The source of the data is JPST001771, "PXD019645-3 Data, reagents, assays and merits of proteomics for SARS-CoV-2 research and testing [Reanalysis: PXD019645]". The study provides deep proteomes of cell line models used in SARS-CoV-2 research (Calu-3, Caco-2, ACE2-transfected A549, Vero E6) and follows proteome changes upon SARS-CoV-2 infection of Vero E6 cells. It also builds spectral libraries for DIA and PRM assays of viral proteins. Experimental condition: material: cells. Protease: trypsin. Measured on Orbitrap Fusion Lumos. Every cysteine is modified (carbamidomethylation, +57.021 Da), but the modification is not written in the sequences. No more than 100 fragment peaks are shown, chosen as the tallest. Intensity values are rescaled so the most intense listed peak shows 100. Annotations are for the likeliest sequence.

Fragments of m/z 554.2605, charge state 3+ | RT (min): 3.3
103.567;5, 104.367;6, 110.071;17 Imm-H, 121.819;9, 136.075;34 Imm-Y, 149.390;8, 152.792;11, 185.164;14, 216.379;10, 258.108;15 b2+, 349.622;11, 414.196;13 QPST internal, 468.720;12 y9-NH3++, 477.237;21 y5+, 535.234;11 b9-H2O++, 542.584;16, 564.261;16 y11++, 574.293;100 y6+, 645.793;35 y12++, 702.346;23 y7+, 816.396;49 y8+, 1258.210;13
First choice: QEIYSSHNQPSTGGR
Assignment confidence: very strong, 99%
Mods: none
Theoretical neutral mass: 1659.7601 Da
Mass error: -0.3 ppm
Share of listed intensity explained: 77%
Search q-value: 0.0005